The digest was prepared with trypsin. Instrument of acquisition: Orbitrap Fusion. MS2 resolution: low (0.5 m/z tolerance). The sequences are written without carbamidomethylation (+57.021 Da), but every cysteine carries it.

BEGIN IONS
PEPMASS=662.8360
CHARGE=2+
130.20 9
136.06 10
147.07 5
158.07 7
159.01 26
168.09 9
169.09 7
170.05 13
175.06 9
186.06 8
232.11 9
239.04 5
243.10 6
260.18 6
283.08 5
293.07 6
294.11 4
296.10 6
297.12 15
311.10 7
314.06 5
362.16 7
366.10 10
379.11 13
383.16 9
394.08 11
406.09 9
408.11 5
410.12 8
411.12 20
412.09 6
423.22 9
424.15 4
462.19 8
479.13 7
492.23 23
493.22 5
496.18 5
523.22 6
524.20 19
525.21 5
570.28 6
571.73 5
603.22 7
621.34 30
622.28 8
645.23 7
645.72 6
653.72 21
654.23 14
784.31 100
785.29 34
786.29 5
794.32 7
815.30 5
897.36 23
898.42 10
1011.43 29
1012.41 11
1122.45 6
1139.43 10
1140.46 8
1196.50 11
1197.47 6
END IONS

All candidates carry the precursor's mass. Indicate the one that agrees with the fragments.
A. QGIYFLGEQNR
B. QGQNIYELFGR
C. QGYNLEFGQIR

B, peptide QGQNIYELFGR.

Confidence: secure
Assigned peaks:
136.06,immonium Y
168.09,b2-H2O
175.06,y1
186.06,b2
232.11,y2
296.10,b3-H2O
297.12,b3-NH3
311.10,y5++
314.06,b3
362.16,y3-NH3
379.11,y3
410.12,b4-H2O
411.12,b4-NH3
412.09,b4-NH3 13C
492.23,y4
493.22,y4 13C
523.22,b5-H2O
524.20,b5-NH3
525.21,b5-NH3 13C
570.28,y9++
603.22,y5-H2O
621.34,y5
622.28,y5 13C
653.72,precursor-H2O++
784.31,y6
785.29,y6 13C
815.30,b7-H2O
897.36,y7
898.42,y7 13C
1011.43,y8
1012.41,y8 13C
1139.43,y9
1140.46,y9 13C
1196.50,y10
1197.47,y10 13C